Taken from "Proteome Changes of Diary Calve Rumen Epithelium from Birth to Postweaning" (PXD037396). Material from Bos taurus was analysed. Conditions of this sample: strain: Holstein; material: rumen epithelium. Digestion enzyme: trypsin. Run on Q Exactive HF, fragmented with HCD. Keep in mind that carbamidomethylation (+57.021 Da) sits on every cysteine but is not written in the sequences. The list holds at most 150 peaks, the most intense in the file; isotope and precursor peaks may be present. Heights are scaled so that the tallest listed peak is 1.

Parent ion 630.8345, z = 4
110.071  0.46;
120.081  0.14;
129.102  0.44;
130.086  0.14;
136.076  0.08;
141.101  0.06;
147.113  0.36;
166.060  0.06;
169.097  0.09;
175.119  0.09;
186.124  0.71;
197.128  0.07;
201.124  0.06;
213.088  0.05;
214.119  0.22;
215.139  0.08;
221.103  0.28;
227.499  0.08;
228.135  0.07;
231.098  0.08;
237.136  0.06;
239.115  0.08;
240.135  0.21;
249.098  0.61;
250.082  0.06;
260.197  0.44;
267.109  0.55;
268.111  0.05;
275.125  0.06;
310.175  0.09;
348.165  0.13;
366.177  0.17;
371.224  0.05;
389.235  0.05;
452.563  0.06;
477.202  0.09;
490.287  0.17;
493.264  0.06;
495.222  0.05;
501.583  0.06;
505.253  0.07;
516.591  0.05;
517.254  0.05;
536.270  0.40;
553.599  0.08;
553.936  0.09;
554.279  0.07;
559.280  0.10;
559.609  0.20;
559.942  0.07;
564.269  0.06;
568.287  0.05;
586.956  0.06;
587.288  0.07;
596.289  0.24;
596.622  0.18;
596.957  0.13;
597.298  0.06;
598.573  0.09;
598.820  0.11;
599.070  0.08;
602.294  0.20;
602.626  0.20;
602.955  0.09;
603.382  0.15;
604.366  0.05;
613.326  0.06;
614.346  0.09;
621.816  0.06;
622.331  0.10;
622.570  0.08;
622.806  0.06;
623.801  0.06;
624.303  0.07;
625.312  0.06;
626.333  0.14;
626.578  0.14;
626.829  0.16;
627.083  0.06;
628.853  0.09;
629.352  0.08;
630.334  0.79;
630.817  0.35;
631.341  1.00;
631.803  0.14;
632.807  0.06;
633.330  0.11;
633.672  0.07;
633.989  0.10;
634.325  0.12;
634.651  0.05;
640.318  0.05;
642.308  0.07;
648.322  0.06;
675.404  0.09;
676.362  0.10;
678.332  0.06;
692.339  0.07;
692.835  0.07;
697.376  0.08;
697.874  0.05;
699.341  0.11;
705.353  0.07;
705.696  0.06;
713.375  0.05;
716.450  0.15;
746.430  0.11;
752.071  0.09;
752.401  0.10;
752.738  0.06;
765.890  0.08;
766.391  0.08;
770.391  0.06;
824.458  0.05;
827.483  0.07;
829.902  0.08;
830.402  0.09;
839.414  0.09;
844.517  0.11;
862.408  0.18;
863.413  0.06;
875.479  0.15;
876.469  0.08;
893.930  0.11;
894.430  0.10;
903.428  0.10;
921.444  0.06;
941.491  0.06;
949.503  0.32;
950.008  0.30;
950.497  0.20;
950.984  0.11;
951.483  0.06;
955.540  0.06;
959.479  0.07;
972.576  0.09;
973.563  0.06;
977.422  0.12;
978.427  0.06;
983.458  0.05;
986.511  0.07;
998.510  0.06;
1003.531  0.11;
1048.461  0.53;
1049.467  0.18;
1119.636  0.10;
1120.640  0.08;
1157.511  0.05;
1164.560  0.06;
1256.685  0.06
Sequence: EHVEKPGNVHHHFQQLLTELK
Est. probability: 99%
Other possibilities: nothing close
Modified residues: none
Theoretical neutral mass: 2519.3033 Da
Mass error: +2.2 ppm
Cleavages seen: 16 of 20
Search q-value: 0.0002
Precursor neutral mass: 2519.309 Da
Identified fragments:
- int. NV-CO, 186.124
- b2-H2O, 249.098
- b2, 267.109
- imm(H), 110.071
- y2, 260.197
- y1-H2O, 129.102
- y1, 147.113
- y16^2, 949.503
- y16^2 iso1, 950.008
- int. NV, 214.119
- b15^3, 602.294
- b15^3 iso1, 602.626
- b14^3, 559.609
- y4, 490.287
- b3, 366.177
- precursor-NH3^4 iso1, 626.829
- y5, 603.382
- y6, 716.450
- precursor-NH3^4, 626.578
- y1-NH3, 130.086
- precursor-H2O^4, 626.333
- imm(F), 120.081
- b3-H2O, 348.165
- y16^3, 633.330
- y20^4 iso1, 598.820
- y7, 844.517
- b15-H2O^2, 893.930
- b15-H2O^2 iso1, 894.430
- y9, 1119.636
- y19^3 iso1, 752.401
- y10^2, 628.853
- b15^3 iso2, 602.955
- b4-H2O, 477.202
- b14-NH3^2, 830.402
- y19^3, 752.071
- y20^4, 598.573
- y8, 972.576
- int. LT, 215.139
- y10^2 iso1, 629.352
- a2, 239.115
- y9 iso1, 1120.640
- y11^2, 697.376
- y20^4 iso2, 599.070
- b14-H2O^2, 829.902
- int. TE, 231.098
- b16^2, 959.479
- y7-NH3, 827.483
- b12-H2O^2, 692.339
- b14^3 iso1, 559.942
- int. PGNVHH, 642.308
- b11-NH3^2, 624.303
- int. PGNVH, 505.253
- b12-H2O^2 iso1, 692.835
- int. LT-H2O, 197.128
- y8-NH3, 955.540
- b11-H2O^2, 623.801
- int. HH, 275.125
- y10, 1256.685
- y4-NH3^2, 237.136
- y19^3 iso2, 752.738
- precursor-NH3^4 iso2, 627.083
- y3-H2O, 371.224
- b4, 495.222
- y11^2 iso1, 697.874
- y3, 389.235
- int. TE-H2O, 213.088
- b2 iso1, 268.111